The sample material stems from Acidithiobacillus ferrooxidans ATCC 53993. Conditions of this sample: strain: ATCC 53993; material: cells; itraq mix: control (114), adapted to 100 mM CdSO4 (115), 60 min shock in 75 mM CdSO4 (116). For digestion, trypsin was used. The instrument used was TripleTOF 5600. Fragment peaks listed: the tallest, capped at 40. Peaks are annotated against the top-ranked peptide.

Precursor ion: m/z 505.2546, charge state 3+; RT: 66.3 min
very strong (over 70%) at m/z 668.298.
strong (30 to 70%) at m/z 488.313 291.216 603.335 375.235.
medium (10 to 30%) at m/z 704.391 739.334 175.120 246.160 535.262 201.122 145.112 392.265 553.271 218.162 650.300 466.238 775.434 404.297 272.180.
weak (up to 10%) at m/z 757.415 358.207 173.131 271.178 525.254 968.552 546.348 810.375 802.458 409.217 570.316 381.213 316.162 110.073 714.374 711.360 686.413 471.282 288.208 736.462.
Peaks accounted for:
m/z 175.120: y1 +R
m/z 288.208: y2 +L
m/z 375.235: y3 +S
m/z 488.313: y4 +I
m/z 603.335: y5 +D
m/z 704.391: y6 +T
m/z 775.434: y7 +A
m/z 246.160: b1 +(itraq4)-T
m/z 409.217: b2 +Y
m/z 466.238: b3 +G
m/z 553.271: b4 +S
m/z 668.298: b5 +D
m/z 739.334: b6 +A
m/z 810.375: b7 +A
m/z 271.178: y2-NH3
m/z 358.207: y3-NH3
m/z 757.415: y7-H2O
m/z 535.262: b4-H2O
m/z 650.300: b5-H2O
m/z 218.162: a1
m/z 201.122: internal IS
Putative IDs:
1. (itraq4)-TYGSDAATDISLR (99%)
Mods: an iTRAQ 4-plex tag on the N-terminus | Molecular formula: C61[13C]3H104N17[15N]O24 | Explained intensity: 71% | From protein: Alanine--tRNA ligase (alaS, A0A2W1KHL8) | Residues: 263-275 | Precursor neutral mass: 1512.742 Da